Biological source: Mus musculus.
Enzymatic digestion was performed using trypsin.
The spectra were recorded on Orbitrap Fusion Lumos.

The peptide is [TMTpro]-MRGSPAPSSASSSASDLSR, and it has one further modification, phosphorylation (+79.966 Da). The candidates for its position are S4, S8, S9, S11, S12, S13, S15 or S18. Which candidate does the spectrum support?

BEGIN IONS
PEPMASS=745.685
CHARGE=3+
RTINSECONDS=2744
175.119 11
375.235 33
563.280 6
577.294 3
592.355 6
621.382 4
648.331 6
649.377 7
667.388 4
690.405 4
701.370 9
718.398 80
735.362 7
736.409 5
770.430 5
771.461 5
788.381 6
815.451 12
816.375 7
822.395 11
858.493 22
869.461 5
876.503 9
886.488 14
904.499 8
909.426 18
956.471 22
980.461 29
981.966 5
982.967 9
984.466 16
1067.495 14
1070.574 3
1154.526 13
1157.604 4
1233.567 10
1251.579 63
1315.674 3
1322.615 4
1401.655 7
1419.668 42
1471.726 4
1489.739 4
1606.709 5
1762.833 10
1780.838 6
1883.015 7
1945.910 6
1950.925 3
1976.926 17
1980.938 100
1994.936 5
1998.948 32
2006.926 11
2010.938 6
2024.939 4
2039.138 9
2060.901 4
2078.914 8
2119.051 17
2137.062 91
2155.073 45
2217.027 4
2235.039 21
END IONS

Assigned site S4: [TMTpro]-MRGS[Phospho]PAPSSASSSASDLSR. The ions b6 at 984.466, y13 at 1251.579 and y15 at 1419.668 fit S4 and not S8. Placement on S4 fits b6 at 984.466, y13 at 1251.579 and y15 at 1419.668; placement on S9 does not. The site that agrees with y10 at 980.461, y13 at 1251.579 and y15 at 1419.668 is S4 and not S11.

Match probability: 0.99
Ions assigned: {"y1": 175.119, "y3": 375.235, "y5": 577.294, "y6": 648.331, "y7": 735.362, "y8": 822.395, "y9": 909.426, "y10": 980.461, "y11": 1067.495, "y12": 1154.526, "y13": 1251.579, "y14": 1322.615, "y15": 1419.668, "b2": 592.355, "b3": 649.377, "b4": 816.375, "b6": 984.466, "y13-H2O": 1233.567, "y15-H2O": 1401.655, "b4-H3PO4": 718.398, "b5-H3PO4": 815.451, "b6-H3PO4": 886.488, "b8-H3PO4": 1070.574, "b9-H3PO4": 1157.604, "b11-H3PO4": 1315.674, "b13-H3PO4": 1489.739, "b16-H3PO4": 1762.833, "a3": 621.382, "a4": 788.381, "a6": 956.471, "precursor": 2235.039}